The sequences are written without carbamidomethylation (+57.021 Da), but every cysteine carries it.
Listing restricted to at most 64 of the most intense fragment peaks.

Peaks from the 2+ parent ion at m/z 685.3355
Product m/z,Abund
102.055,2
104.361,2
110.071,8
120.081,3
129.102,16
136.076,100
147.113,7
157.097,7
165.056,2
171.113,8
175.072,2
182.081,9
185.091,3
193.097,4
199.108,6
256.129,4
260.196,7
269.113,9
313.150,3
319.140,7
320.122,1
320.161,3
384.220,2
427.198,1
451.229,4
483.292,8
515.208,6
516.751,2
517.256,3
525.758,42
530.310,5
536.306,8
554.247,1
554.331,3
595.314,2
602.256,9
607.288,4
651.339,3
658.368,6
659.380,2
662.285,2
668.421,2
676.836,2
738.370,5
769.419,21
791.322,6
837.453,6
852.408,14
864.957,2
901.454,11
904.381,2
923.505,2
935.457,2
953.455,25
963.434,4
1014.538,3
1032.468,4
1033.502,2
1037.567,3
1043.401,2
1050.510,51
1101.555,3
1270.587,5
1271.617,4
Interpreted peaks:
- 136.076: imm(Y)
- 1050.510: y9
- 525.758: y9^2
- 953.455: y8
- 129.102: a2
- 852.408: y7
- 536.306: y4
- 171.113: int. PT-CO
- 147.113: y1
- 260.196: y2
- 157.097: b2
- 199.108: int. PT
- 515.208: int. PTNSD
- 738.370: y6
- 1270.587: y11
- 607.288: y10^2
- 963.434: b9-H2O
- 651.339: y5
- 320.161: b3
- 313.150: int. PTN
- 120.081: imm(F)
- 102.055: imm(E)
- 516.751: y9-H2O^2
- 935.457: y8-H2O
Shortlist: {"VGYPTNSDFELK": "very high, 99%"}
Mods: none
Formula: C62H92N14O21
Calculated monoisotopic mass: 1368.6561 Da
Precursor error: +0.2 ppm
Cleavages seen: 10 of 11
Precursor neutral mass: 1368.656 Da

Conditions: The material is from Homo sapiens. MS/MS fragmentation: HCD.